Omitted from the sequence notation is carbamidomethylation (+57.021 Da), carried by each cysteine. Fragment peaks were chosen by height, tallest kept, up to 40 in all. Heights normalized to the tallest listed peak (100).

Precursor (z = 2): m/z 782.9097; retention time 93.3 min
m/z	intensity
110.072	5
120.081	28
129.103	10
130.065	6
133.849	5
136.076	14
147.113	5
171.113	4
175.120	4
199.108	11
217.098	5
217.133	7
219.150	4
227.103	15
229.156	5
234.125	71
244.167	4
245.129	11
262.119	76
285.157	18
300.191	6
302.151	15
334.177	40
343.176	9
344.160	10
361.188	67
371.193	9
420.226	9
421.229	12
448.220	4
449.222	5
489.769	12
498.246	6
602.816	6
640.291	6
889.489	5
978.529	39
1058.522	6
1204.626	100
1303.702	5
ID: NFVPEPNSGLSYIK (80%); else anything else (20%)
Measured neutral mass: 1563.805 Da
Ions assigned: 147.113: y_1 +K | 978.529: y_9 | 489.769: y_9++ | 1204.626: y_11 +PE | 602.816: y_11++ | 1303.702: y_12 +V | 262.119: b_2 +NF | 361.188: b_3 +V | 129.103: y_1-H2O | 343.176: b_3-H2O | 344.160: b_3-NH3 | 234.125: a_2 | 171.113: int(GL) | 199.108: int(PE-CO) | 227.103: int(PE) | 120.081: immonium F | 136.076: immonium Y

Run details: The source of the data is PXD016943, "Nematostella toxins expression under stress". Organism(s): Nematostella vectensis. Experimental condition: material: whole polyps (3 females pooled); strain: North Carolina population; treatment: control (20 °C, normal conditions). Proteins were subjected to digestion with trypsin. The measurements used Q Exactive as the mass spectrometer and HCD for fragmentation.